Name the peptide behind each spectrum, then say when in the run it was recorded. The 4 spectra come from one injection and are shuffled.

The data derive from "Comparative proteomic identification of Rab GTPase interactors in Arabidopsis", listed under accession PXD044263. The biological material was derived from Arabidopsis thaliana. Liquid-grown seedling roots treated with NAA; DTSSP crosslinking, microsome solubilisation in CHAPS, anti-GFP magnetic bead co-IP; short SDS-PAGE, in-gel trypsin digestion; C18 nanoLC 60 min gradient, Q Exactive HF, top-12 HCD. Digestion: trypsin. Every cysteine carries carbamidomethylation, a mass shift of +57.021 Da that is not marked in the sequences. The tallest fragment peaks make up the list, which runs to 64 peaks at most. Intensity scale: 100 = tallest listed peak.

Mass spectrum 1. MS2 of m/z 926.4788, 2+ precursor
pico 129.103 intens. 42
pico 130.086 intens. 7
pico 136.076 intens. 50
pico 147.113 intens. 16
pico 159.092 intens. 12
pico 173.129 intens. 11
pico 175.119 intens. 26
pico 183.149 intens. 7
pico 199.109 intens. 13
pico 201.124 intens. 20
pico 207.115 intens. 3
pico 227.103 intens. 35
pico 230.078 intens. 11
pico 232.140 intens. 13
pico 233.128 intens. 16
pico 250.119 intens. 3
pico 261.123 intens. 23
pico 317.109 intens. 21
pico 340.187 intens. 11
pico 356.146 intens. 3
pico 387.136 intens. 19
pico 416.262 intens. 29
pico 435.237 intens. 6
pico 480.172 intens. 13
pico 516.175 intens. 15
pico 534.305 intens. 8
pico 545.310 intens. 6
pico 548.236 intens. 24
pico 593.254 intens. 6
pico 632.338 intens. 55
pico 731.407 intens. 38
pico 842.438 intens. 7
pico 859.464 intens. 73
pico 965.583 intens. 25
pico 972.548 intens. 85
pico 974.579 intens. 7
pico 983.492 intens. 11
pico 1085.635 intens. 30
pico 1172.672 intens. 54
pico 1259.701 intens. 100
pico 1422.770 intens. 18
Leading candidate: ISDNYSSLLQVSEALGR
Estimated probability: 99%
Annotation:
136.076,Imm-Y
173.129,a2
175.119,y1
201.124,b2
230.078,int. DN
232.140,y2
317.109,int. SDN
416.262,y4
480.172,int. SDNY
545.310,y5
593.254,b5
632.338,y6
731.407,y7
842.438,y8-NH3
859.464,y8
972.548,y9
1085.635,y10
1172.672,y11
1259.701,y12
1422.770,y13
Recorded at 85.0 min

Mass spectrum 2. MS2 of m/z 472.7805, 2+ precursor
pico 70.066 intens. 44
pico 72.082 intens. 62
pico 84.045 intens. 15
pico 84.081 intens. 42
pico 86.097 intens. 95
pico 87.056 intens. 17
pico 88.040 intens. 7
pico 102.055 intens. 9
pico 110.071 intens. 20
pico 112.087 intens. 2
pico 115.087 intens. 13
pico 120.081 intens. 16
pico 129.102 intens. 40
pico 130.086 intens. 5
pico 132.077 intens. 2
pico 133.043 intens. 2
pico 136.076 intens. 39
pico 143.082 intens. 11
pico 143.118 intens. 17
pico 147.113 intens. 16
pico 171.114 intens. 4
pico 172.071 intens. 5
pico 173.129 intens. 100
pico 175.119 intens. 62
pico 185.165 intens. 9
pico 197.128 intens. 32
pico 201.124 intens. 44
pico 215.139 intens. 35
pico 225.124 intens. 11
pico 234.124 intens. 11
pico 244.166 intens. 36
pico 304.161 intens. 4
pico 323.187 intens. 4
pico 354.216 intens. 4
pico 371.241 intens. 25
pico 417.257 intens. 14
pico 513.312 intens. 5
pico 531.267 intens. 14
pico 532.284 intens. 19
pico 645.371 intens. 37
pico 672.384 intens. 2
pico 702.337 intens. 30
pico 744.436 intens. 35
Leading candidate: SLVLDNKR
Estimated probability: 99%
Annotation:
72.082,Imm-V
84.081,Imm-K-NH3
86.097,Imm-L/I
87.056,Imm-N
88.040,Imm-D
112.087,Imm-R-NH3
173.129,a2
175.119,y1
201.124,b2
323.187,y5(2+)
417.257,y3
532.284,y4
645.371,y5
744.436,y6
Recorded at 26.8 min

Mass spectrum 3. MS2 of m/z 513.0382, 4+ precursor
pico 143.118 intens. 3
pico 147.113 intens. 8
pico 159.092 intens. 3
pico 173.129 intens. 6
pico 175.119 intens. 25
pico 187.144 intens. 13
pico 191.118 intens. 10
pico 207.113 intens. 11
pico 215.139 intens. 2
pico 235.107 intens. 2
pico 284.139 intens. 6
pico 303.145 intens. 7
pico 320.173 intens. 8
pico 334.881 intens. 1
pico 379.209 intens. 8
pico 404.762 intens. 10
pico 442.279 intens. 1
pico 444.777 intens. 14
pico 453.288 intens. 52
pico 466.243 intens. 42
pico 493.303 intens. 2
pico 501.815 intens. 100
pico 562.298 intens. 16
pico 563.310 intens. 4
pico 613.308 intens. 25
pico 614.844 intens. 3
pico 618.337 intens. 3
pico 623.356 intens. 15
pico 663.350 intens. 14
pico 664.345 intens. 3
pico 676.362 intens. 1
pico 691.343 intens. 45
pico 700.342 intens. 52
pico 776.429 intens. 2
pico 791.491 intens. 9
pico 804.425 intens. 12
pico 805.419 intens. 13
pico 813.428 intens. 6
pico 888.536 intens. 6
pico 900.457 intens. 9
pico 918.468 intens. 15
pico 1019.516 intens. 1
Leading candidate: YRIEELNEPPPRLPGIR
Estimated probability: 99%
Annotation:
175.119,y1
303.145,b2-NH3
320.173,b2
334.881,y9(3+)
404.762,y7(2+)
442.279,y4
444.777,y8-NH3(2+)
453.288,y8(2+)
493.303,y9-NH3(2+)
501.815,y9(2+)
562.298,b4
614.844,y11-NH3(2+)
623.356,y11(2+)
663.350,a5
691.343,b5
776.429,a6
791.491,y7-NH3
804.425,b6
888.536,y8-NH3
900.457,b7-H2O
918.468,b7
Recorded at 61.8 min

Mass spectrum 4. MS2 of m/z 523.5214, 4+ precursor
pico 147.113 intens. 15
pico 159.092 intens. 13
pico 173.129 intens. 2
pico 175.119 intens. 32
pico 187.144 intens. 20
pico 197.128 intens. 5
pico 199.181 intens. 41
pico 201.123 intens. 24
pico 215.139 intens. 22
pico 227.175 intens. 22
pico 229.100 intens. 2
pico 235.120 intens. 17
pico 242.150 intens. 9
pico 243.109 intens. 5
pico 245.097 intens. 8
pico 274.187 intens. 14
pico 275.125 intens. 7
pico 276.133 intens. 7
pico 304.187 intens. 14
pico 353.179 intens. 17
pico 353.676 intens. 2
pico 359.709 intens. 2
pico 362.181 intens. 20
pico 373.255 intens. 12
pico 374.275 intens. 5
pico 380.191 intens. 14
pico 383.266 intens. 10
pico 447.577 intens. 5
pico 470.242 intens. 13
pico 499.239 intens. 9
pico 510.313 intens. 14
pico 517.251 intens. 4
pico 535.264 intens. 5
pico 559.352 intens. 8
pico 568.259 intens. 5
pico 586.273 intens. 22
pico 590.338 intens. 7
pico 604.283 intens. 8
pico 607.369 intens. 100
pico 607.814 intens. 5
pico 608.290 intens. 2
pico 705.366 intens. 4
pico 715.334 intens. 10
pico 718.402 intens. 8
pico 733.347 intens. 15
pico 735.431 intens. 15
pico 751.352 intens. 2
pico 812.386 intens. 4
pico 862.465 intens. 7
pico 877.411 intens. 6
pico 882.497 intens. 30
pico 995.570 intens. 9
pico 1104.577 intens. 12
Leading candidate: EIHHSFPM[+15.9949]TLFQPHVVR
Estimated probability: 99%
Annotation:
175.119,y1
215.139,a2
235.120,int. PH
245.097,int. PM[+15.9949]
274.187,y2
275.125,int. HH
276.133,int. FQ
304.187,y5(2+)
362.181,b3-H2O
373.255,y3
380.191,b3
447.577,y11(3+)
499.239,b4-H2O
510.313,y4
517.251,b4
586.273,b5-H2O
590.338,y5-NH3
604.283,b5
607.369,y5
718.402,y6-NH3
733.347,b6-H2O
735.431,y6
751.352,b6
882.497,y7
995.570,y8
Recorded at 53.7 min